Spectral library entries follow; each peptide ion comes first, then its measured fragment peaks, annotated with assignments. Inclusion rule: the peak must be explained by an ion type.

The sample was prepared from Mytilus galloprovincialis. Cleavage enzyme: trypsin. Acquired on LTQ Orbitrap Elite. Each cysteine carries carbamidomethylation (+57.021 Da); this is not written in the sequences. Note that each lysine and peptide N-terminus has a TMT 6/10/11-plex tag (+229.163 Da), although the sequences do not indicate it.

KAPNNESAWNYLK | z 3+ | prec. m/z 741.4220
136.0756/16 = imm Y
159.0916/46 = imm W
230.1700/100 = tag ion
376.2753/77 = y1
489.3589/57 = y2
542.2238/6 = internal-PNNES
559.4323/8 = a1
587.4279/35 = b1
630.4678/6 = a2
652.4238/53 = y3
658.4659/28 = b2
749.4319/6 = y4-NH3
766.4656/76 = y4
952.5463/33 = y5
983.6002/13 = b5
1023.5819/12 = y6
1110.6116/17 = y7
1199.6771/32 = b7
1242.7180/20 = a8
1270.7019/34 = b8
1564.7832/5 = y11
Assignment confidence: confident

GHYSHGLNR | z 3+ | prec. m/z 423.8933
110.0712/100 = imm H
112.0868/6 = imm R-NH3
136.0755/64 = imm Y
158.0916/7 = y1-NH3
167.0921/7 = internal-HG-CO
175.1188/25 = y1
195.0873/5 = internal-HG
197.1031/10 = internal-SH-CO
225.0975/6 = internal-SH
230.1700/62 = tag ion
272.1352/11 = y2-NH3
287.1913/32 = b1
396.2551/45 = a2
402.2450/8 = y3
459.2669/67 = y4
559.3157/11 = a3
579.2991/7 = y5-NH3
587.3150/13 = b3
596.3260/19 = y5
646.3488/7 = a4
656.3342/5 = b4-H2O
674.3440/7 = b4
683.3561/25 = y6
846.4233/7 = y7
Assignment confidence: confident

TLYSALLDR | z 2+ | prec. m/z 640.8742
112.0868/8 = imm R-NH3
136.0754/12 = imm Y
158.0927/12 = y1-NH3
175.1188/100 = y1
230.1700/75 = tag ion
273.1186/17 = y2-NH3
290.1470/6 = y2
303.2233/15 = a1
331.2179/37 = b1
386.2040/11 = y3-NH3
403.2323/8 = y3
444.3022/28 = b2
579.3711/11 = a3
587.3522/12 = y5
607.3634/18 = b3
674.3790/17 = y6
676.3868/19 = b4-H2O
694.3962/69 = b4
737.4390/21 = a5
747.4265/13 = b5-H2O
765.4346/100 = b5
837.4425/38 = y7
850.5210/10 = a6
878.5193/30 = b6
950.5316/31 = y8
1106.6234/22 = b8
Assignment confidence: confident

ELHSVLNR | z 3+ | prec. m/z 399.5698
110.0704/100 = imm H
112.0869/3 = imm R-NH3
158.0924/5 = y1-NH3
159.1127/9 = internal-SV-CO
175.1192/15 = y1
187.1076/4 = internal-SV
228.1344/3 = internal-LN
230.1704/15 = tag ion
272.1351/11 = y2-NH3
289.1619/5 = y2
331.2181/17 = a1
359.2126/79 = b1
385.2187/5 = y3-NH3
402.2459/26 = y3
444.3018/19 = a2
472.2968/70 = b2
501.3139/16 = y4
570.3378/5 = y5-H2O
588.3465/60 = y5
609.3555/6 = b3
Assignment confidence: confident